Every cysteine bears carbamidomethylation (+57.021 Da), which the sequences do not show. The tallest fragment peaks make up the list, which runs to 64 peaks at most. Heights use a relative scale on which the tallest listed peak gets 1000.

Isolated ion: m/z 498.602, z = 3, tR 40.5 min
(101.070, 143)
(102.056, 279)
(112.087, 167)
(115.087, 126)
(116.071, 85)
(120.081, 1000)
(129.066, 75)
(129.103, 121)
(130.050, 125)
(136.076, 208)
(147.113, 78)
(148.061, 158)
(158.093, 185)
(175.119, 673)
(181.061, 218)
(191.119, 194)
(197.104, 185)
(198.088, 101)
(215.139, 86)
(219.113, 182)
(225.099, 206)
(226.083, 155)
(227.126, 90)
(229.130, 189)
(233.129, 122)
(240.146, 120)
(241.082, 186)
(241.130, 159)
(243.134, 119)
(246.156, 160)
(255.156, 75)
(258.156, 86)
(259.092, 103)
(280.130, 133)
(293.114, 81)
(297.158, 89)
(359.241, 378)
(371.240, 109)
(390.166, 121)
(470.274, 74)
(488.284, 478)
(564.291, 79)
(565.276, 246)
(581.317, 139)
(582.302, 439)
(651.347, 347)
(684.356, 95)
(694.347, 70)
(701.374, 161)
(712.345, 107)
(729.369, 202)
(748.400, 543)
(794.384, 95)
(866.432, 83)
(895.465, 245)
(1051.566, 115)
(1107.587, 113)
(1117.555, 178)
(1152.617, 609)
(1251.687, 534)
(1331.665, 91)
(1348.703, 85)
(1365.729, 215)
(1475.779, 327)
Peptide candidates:
1. QNVTRFPYEIAR 99%
Mods: none | Calculated monoisotopic mass: 1492.7787 Da | Explained intensity: 66% | Source protein: 4-hydroxybutyryl-CoA dehydratase/vinylacetyl-CoA-Delta-isomerase (HMPREF9195_01869, A0AA87NQI7) | Residues: 371-382
Assigned peaks:
175.119,y1
246.156,y2
359.241,y3
488.284,y4
651.347,y5
748.400,y6
895.465,y7
1051.566,y8
1152.617,y9
1251.687,y10
1365.729,y11
158.093,y1-NH3
229.130,y2-NH3
470.274,y4-H2O
1348.703,y11-NH3
225.099,b2-H2O
226.083,b2-NH3
581.317,b5-H2O
582.302,b5-NH3
729.369,b6-NH3
101.070,a1
215.139,internal-EI-CO
240.146,internal-TR-H2O
243.134,internal-EI
258.156,internal-TR
293.114,internal-YE
390.166,internal-PYE
564.291,internal-RFPY
102.056,immonium E
112.087,immonium R-NH3
120.081,immonium F
136.076,immonium Y

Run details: The sample: material: cell pellet. Cleaved with trypsin. Instrument used: Q Exactive.